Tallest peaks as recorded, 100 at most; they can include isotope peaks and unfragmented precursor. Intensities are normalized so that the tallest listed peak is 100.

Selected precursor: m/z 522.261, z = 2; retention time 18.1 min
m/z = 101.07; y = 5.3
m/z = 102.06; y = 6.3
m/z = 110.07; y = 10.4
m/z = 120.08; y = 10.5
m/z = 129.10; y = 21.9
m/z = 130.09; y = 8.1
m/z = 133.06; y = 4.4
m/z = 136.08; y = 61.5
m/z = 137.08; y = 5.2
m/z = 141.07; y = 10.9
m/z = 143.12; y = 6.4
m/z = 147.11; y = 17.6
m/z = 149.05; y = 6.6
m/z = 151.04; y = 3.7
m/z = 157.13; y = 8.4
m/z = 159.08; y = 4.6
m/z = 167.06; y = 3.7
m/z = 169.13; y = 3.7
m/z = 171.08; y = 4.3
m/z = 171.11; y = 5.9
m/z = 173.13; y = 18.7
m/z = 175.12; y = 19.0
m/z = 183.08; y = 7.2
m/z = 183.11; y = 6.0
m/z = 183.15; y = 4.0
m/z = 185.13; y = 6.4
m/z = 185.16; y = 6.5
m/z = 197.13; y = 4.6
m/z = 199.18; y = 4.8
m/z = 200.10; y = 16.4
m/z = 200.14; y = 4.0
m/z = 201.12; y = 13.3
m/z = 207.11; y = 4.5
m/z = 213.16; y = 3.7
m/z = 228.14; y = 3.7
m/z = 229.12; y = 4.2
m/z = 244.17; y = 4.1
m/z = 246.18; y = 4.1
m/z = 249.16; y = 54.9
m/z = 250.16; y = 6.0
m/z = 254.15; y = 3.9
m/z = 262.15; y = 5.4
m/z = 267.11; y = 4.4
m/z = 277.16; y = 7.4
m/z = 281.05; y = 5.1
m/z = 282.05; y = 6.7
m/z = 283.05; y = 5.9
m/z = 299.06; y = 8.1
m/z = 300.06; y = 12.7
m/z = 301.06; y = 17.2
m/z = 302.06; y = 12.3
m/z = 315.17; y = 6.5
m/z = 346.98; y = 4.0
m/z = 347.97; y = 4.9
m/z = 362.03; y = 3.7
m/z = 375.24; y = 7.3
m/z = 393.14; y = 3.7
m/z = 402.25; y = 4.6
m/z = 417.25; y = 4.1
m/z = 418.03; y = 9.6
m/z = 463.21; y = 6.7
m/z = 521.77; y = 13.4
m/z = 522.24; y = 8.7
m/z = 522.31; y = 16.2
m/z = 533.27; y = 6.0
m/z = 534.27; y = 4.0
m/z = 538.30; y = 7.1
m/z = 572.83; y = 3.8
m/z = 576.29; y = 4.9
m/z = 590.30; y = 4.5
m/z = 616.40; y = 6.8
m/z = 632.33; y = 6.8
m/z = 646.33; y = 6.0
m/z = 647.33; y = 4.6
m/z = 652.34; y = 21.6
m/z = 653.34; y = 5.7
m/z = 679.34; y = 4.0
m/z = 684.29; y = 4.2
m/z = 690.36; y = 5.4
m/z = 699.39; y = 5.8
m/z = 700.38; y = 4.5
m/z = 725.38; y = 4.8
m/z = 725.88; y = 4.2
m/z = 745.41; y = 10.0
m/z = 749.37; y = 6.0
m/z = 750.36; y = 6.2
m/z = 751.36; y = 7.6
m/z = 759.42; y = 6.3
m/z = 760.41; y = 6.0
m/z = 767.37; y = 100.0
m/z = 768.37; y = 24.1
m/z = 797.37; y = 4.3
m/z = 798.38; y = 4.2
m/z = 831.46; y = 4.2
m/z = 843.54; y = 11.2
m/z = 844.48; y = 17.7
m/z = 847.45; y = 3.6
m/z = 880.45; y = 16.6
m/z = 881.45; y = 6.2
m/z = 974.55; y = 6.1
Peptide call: YIDNYLSR
Match confidence: confident
Next best: none found
Mods: none
Chemical formula: C47H70N12O15
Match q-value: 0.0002
From protein: Membrane-bound lytic murein transglycosylase C (VC_0450, Q9KUR5)
Taxon: Vibrio cholerae
Measured neutral mass: 1042.507 Da
Order taken from the database: L6-S7
Peak assignments: 136.08 -> imm Y | 137.08 -> imm Y isotope | 175.12 -> y1 | 249.16 -> a2 | 250.16 -> a2 isotope | 277.16 -> b2 | 375.24 -> y3 | 393.14 -> internal DNY | 538.30 -> y4 | 652.34 -> y5 | 653.34 -> y5 isotope | 767.37 -> y6 | 768.37 -> y6 isotope | 880.45 -> y7 | 881.45 -> y7 isotope

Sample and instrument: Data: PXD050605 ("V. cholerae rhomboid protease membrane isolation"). Source species: Vibrio cholerae O1 biovar El Tor str. N16961. Sample conditions: strain: N16961; material: membrane fraction; fraction: gel band 10. The protease here was trypsin. Source instrument: Orbitrap Fusion Lumos.